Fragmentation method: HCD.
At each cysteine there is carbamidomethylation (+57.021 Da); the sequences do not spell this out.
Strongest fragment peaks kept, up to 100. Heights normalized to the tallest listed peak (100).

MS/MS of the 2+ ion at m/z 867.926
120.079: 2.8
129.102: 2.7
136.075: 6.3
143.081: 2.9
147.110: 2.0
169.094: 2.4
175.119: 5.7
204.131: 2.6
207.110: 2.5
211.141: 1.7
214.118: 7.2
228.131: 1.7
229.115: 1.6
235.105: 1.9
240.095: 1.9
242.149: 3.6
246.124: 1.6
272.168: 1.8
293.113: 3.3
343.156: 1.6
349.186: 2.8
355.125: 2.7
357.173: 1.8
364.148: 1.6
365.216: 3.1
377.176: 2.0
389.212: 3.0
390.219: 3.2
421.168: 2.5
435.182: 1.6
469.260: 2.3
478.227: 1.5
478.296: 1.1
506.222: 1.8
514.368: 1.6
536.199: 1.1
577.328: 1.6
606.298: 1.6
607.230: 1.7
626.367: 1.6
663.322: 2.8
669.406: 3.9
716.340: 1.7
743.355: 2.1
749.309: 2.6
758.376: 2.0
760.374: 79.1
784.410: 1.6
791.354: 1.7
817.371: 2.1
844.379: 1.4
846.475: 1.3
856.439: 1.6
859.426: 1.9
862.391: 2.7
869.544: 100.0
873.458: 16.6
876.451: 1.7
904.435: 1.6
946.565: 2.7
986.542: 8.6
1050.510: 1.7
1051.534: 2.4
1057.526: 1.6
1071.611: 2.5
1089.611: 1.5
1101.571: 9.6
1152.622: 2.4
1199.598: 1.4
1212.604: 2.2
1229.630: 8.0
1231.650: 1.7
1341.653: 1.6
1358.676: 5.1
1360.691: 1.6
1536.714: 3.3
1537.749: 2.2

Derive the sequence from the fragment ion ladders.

At charge 2+, a precursor m/z of 867.926 gives a neutral mass of 1733.837 Da.

y ions read from the C-terminal end; the starting point is water plus a proton (19.018):
y1 175.119: +156.101 = R
y ion 606.298: +431.179 = an unresolved gap
y ion 663.322: +57.024 = G
y ion 760.374: +97.052 = P
y ion 873.458: +113.084 = L/I
y ion 986.542: +113.084 = L/I
y ion 1101.571: +115.029 = D
y ion 1229.630: +128.059 = Q
y ion 1358.676: +129.046 = E
Difference between MH+ and the last y ion: 376.17 = an unresolved gap

Starting from a proton (1.007), the b series reads from the N-terminus:
b2 143.081: +142.074 = a mass that would fit A + A
b3 214.118: +71.037 = A
b5 506.222: +292.104 = maybe E + Y; order not shown
b7 749.309: +243.087 = maybe D + Q, or E + N, or G + W; order not shown
b8 862.391: +113.082 = L/I

Across the two ladders, b 214.118 to the complement of y 1358.676: 163.06 = Y

Result: [142.074 Da]AYEQDLLPG[431.179 Da]R, incomplete where a mass is shown. L is written for L/I.

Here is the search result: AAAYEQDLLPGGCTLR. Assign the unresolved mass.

142.074 = AA (calculated 142.074)
431.179 = GC[Carbamidomethyl]TL (calculated 431.184)
Whole peptide: calculated 1733.841 Da, measured 1733.837.

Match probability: 99%
Explained peaks: 760.374: y7; 873.458: y8; 1101.571: y10; 986.542: y9; 1229.630: y11; 214.118: b3; 136.075: imm Y; 175.119: y1; 1358.676: y12; 293.113: internal YE; 143.081: b2; 663.322: y6; 862.391: b8; 749.309: b7; 421.168: internal YEQ; 1212.604: y11-17; 743.355: y7-17; 235.105: internal AY; 506.222: b5; 856.439: y8-17; 606.298: y5; 364.148: internal AYE; 229.115: internal DL; 1341.653: y12-17; 478.227: a5; 844.379: b8-18; 536.199: internal YEQD